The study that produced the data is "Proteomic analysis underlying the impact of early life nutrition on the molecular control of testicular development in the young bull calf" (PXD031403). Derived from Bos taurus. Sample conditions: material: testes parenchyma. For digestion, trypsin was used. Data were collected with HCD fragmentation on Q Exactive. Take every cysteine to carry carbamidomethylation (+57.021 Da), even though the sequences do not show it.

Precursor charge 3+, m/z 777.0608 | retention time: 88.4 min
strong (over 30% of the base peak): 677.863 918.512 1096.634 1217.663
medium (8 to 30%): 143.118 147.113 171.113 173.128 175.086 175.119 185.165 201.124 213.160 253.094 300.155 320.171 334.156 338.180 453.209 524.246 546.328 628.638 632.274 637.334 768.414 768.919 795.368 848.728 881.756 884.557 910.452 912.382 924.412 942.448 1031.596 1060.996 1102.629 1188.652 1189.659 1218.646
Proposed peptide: DQM[+15.9949]LQVQSSAEPDPLLATLEK (toss-up, 60%)
Precursor neutral mass: 2328.161 Da
Peak annotations:
| m/z | ion |
|---|---|
| 147.113 | y1+ |
| 632.274 | b5+ |
| 884.557 | y8+ |
| 1096.634 | y10+ |
Likely co-fragmented peptide: SLHDALCVLAQTVK (2+), giving b2+ 201.124, b3+ 338.180, b4+ 453.209, b5+ 524.246, y5+ 546.328, b6+ 637.334, y8+ 918.512, y9+ 1031.596, y10+ 1102.629, y11+ 1217.663